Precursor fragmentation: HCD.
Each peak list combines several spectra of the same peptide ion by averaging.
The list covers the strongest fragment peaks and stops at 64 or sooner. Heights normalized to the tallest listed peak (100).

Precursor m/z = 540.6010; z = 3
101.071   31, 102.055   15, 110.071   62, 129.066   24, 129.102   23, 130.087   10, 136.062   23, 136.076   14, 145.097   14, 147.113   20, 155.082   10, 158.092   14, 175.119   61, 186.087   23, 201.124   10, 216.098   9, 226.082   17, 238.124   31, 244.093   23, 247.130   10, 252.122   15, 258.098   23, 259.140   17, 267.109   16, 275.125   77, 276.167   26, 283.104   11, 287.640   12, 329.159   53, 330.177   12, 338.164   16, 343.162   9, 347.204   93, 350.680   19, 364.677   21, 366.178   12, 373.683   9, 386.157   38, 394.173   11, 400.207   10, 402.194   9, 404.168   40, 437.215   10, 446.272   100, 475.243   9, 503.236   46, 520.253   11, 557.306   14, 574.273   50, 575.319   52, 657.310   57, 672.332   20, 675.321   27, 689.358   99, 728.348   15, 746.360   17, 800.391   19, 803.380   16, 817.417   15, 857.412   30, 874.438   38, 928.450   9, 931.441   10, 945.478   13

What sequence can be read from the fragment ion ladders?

The precursor at m/z 540.6010 with charge 3+ has a neutral mass of 1618.781 Da.

From the C-terminus, the y series, with water plus one proton (19.018) as its origin:
y1 175.119: +156.101 = R
y2 276.167: +101.048 = T
y3 347.204: +71.037 = A
y4 446.272: +99.068 = V
y5 575.319: +129.047 = E
y6 689.358: +114.039 = N
y7 817.417: +128.059 = Q
y8 874.438: +57.021 = G
y9 945.478: +71.040 = A
Delta mass, final y ion to intact peptide (MH+): 674.31 = a gap that this step does not resolve

From the N-terminus, the b series, with one proton (1.007) as its origin:
b2 275.125: +274.118 = a mass that would fit H + H
b3 404.168: +129.043 = E
b4 503.236: +99.068 = V
b5 574.273: +71.037 = A
b6 675.321: +101.048 = T
b7 746.360: +71.039 = A
b8 803.380: +57.020 = G
b9 931.441: +128.061 = Q

Result: (274.118 Da)EVATAGQNEVATR, incomplete where a mass is shown.

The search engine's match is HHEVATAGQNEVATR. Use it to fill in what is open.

274.118: HH, 274.118 by calculation
Whole peptide: calculated 1618.781 Da, measured 1618.781.

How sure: 99%
Explained peaks: y1 +R (175.119), y2 +T (276.167), y3 +A (347.204), y4 +V (446.272), y5 +E (575.319), y6 +N (689.358), y7 +Q (817.417), y8 +G (874.438), y9 +A (945.478), b2 +HH (275.125), b3 +E (404.168), b4 +V (503.236), b4^2 (252.122), b5 +A (574.273), b5^2 (287.640), b6 +T (675.321), b6^2 (338.164), b7 +A (746.360), b7^2 (373.683), b8 +G (803.380), b8^2 (402.194), b9 +Q (931.441), y1-17 (158.092), y2-17 (259.140), y3-17 (330.177), y5-18 (557.306), y6-17 (672.332), y7-17 (800.391), y7-18^2 (400.207), y8-17 (857.412), y9-17 (928.450), b3-18 (386.157), b6-18 (657.310), b6-18^2 (329.159), b7-18 (728.348), b7-18^2 (364.677), a2 (247.130), a4 (475.243), AG internal (129.066), GQ internal (186.087), NE-28 internal (216.098), NE-18 internal (226.082), NE internal (244.093), HE internal (267.109), NEV internal (343.162), HEV internal (366.178), HEVA internal (437.215), Q immonium (101.071), E immonium (102.055), H immonium (110.071)